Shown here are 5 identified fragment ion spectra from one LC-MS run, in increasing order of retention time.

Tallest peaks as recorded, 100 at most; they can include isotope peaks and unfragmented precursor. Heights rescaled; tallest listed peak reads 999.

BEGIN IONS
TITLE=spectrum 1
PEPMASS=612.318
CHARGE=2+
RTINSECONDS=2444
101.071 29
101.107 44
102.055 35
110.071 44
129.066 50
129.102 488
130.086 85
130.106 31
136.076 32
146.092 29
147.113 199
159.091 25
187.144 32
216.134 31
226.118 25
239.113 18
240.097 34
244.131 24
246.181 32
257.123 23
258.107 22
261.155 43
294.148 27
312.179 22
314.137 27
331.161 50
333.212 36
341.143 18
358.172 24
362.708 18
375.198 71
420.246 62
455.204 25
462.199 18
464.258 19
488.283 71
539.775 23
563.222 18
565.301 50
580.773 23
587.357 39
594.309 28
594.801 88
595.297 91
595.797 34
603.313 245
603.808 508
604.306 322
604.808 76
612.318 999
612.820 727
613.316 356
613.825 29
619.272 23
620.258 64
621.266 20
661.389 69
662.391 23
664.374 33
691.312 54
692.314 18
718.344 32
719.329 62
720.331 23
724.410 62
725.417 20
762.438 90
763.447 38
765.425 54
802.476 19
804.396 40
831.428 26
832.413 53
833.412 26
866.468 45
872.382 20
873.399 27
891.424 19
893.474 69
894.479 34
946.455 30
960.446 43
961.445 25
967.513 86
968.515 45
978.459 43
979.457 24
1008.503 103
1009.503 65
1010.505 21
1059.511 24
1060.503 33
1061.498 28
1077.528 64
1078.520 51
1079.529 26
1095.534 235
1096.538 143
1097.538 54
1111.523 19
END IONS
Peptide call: KSDMTGAISSVK
Certainty: 99%
Measured neutral mass: 1222.621 Da
Identified fragments:
147.113  y1
246.181  y2
333.212  y3
420.246  y4
661.389  y7
762.438  y8
893.474  y9
1008.503  y10
1095.534  y11
216.134  b2
331.161  b3
462.199  b4
691.312  b7
804.396  b8
891.424  b9
978.459  b10
1077.528  b11
129.102  y1-H2O
130.086  y1-NH3
314.137  b3-NH3
960.446  b10-H2O
1059.511  b11-H2O
1060.503  b11-NH3
101.107  a1
603.313  precursor-H2O²⁺
603.808  precursor-NH3²⁺
612.318  precursor²⁺
130.106  y1-H2O+i
604.306  precursor-NH3²⁺+i
604.808  precursor-NH3²⁺+2i
612.820  precursor²⁺+i
662.391  y7+i
692.314  b7+i
763.447  y8+i
894.479  y9+i
961.445  b10-H2O+i
979.457  b10+i
1009.503  y10+i
1010.505  y10+2i
1061.498  b11-NH3+i
1096.538  y11+i
1097.538  y11+2i
Probable second peptide in the scan: AGETTTVTAVM(ox)K [z=2] - b2 129.066, b3 258.107, y2 294.148, y5 565.301, y6 664.374, y8 866.468, y9 967.513

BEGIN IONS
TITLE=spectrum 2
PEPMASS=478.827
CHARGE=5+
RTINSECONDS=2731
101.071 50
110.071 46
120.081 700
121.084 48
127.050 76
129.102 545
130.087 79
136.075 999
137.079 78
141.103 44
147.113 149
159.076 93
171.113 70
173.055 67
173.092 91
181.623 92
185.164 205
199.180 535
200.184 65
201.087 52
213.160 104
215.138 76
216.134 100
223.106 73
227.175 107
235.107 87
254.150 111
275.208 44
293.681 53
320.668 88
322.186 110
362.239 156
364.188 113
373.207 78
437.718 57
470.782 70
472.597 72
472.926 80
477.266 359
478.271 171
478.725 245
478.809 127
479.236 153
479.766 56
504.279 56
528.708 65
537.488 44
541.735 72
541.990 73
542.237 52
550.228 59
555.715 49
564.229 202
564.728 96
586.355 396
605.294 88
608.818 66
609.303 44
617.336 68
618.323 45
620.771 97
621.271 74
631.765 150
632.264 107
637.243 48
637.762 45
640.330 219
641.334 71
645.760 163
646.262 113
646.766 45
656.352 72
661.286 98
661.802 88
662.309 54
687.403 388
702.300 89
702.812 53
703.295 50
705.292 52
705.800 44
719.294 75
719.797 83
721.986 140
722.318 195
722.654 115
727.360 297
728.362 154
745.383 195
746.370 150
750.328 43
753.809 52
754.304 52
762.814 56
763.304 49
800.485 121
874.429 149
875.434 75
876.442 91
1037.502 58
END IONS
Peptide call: IIGDNTDKHC(cam)QAYFSYDSKK
Certainty: 90%
Measured neutral mass: 2389.099 Da
Identified fragments:
147.113  y1
275.208  y2
362.239  y3
181.623  y3²⁺
640.330  y5
320.668  y5²⁺
727.360  y6
364.188  y6²⁺
874.429  y7
437.718  y7²⁺
721.986  y18³⁺
227.175  b2
129.102  y1-H2O
130.087  y1-NH3
750.328  b13-NH3²⁺
199.180  a2
101.071  imm Q
110.071  imm H
120.081  imm F
136.075  imm Y
121.084  imm F+i
137.079  imm Y+i
200.184  a2+i
641.334  y5+i
722.318  y18³⁺+i
722.654  y18³⁺+2i
728.362  y6+i
875.434  y7+i
Probable second peptide in the scan: ASITPATGIK [z=2] - b2 159.076, b4 373.207, y6 586.355, y7 687.403, y8 800.485

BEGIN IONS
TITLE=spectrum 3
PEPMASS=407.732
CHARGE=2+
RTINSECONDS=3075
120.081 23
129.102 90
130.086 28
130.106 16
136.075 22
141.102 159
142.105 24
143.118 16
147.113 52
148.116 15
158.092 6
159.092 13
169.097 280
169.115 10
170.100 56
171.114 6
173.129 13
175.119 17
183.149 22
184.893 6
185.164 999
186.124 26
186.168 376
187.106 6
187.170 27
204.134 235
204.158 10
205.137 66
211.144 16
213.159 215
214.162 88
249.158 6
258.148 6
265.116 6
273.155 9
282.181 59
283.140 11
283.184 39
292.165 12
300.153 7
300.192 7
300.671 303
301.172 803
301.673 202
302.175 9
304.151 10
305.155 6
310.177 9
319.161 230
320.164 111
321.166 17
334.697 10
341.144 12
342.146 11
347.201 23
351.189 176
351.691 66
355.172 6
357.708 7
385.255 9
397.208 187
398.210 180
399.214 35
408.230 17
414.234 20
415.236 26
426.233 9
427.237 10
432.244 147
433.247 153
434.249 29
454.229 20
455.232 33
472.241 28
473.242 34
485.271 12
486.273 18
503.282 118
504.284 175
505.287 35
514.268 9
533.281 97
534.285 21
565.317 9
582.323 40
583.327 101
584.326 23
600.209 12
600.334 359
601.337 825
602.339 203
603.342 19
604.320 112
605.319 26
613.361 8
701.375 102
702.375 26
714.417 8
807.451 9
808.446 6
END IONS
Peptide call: IPAWATR
Certainty: 90%
Measured neutral mass: 813.449 Da
Identified fragments:
175.119  y1
347.201  y3
533.281  y4
604.320  y5
701.375  y6
351.189  y6²⁺
211.144  b2
282.181  b3
158.092  y1-NH3
183.149  a2
159.092  imm W
351.691  y6²⁺+i
534.285  y4+i
605.319  y5+i
702.375  y6+i

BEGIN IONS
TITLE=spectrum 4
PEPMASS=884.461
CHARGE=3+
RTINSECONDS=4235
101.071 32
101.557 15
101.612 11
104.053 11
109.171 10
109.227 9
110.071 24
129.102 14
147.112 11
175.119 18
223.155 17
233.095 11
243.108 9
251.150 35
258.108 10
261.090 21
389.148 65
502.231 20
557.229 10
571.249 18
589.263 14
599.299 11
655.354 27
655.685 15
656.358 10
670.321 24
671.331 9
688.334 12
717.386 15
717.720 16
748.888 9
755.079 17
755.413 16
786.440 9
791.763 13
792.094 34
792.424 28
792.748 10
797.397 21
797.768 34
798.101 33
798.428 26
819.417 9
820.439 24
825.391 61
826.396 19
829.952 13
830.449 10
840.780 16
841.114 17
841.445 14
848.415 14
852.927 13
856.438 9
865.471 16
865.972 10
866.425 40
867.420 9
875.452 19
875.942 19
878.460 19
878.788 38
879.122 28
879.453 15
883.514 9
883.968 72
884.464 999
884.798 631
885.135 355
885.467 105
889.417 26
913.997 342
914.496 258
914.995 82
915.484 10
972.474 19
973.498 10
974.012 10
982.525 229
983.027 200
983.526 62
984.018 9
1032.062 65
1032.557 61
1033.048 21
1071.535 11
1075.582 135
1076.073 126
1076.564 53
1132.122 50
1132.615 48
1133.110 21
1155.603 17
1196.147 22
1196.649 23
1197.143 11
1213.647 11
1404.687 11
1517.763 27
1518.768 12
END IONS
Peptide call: MEQLSVHPASFIRPSPSAGSLGGVAR
Certainty: 90%
Measured neutral mass: 2650.361 Da
Identified fragments:
175.119  y1
1155.603  y13
786.440  y16²⁺
829.952  y17²⁺
865.471  y18²⁺
913.997  y19²⁺
982.525  y20²⁺
1032.062  y21²⁺
1075.582  y22²⁺
1132.122  y23²⁺
755.079  y23³⁺
1196.147  y24²⁺
797.768  y24³⁺
840.780  y25³⁺
261.090  b2
389.148  b3
502.231  b4
589.263  b5
688.334  b6
825.391  b7
748.888  b13²⁺
974.012  y20-NH3²⁺
571.249  b5-H2O
670.321  b6-H2O
233.095  a2
797.397  a7
878.460  precursor-H2O³⁺
878.788  precursor-NH3³⁺
884.464  precursor³⁺
258.108  int. EQ
101.071  imm Q
104.053  imm M
110.071  imm H
755.413  y23³⁺+i
798.101  y24³⁺+i
826.396  b7+i
830.449  y17²⁺+i
841.114  y25³⁺+i
841.445  y25³⁺+2i
865.972  y18²⁺+i
879.122  precursor-NH3³⁺+i
879.453  precursor-NH3³⁺+2i
884.798  precursor³⁺+i
885.135  precursor³⁺+2i
885.467  precursor³⁺+3i
914.496  y19²⁺+i
914.995  y19²⁺+2i
983.027  y20²⁺+i
983.526  y20²⁺+2i
1032.557  y21²⁺+i
1132.615  y23²⁺+i
1133.110  y23²⁺+2i
1196.649  y24²⁺+i
1197.143  y24²⁺+2i

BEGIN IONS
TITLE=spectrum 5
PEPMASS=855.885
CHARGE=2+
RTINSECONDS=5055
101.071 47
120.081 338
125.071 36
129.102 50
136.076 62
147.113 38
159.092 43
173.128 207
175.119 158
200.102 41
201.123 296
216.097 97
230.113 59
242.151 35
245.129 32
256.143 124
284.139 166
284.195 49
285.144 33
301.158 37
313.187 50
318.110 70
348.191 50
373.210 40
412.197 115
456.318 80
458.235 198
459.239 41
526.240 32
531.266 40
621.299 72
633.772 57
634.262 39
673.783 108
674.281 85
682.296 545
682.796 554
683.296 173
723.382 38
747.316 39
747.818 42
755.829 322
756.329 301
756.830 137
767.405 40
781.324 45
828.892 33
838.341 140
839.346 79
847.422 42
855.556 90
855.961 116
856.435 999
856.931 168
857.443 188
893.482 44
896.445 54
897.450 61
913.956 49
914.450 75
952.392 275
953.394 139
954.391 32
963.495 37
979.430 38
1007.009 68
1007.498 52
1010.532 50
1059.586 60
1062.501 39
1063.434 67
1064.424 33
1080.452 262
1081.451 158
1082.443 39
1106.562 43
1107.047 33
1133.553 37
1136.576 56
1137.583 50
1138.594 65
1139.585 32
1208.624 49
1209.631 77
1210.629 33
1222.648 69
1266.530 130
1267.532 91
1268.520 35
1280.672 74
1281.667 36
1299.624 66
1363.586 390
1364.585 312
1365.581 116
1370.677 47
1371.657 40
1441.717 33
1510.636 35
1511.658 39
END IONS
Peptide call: SIFPWQNGC(cam)YPADR
Certainty: 99%
Measured neutral mass: 1709.755 Da
Identified fragments:
175.119  y1
458.235  y4
621.299  y5
781.324  y6
952.392  y8
1080.452  y9
1266.530  y10
633.772  y10²⁺
1363.586  y11
682.296  y11²⁺
755.829  y12²⁺
201.123  b2
348.191  b3
1063.434  y9-NH3
673.783  y11-NH3²⁺
747.316  y12-NH3²⁺
173.128  a2
245.129  int. FP
256.143  int. PW-CO
284.139  int. PW
412.197  int. PWQ
526.240  int. PWQN
101.071  imm Q
120.081  imm F
136.076  imm Y
159.092  imm W
285.144  int. PW+i
459.239  y4+i
674.281  y11-NH3²⁺+i
682.796  y11²⁺+i
683.296  y11²⁺+2i
747.818  y12-NH3²⁺+i
756.329  y12²⁺+i
756.830  y12²⁺+2i
953.394  y8+i
954.391  y8+2i
1081.451  y9+i
1267.532  y10+i
1364.585  y11+i
1365.581  y11+2i

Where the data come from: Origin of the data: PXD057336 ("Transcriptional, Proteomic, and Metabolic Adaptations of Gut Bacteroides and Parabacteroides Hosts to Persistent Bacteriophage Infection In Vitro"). Peptides were generated by digestion with trypsin. For these measurements the instrument was Orbitrap Exploris 480 and fragmentation was done by HCD.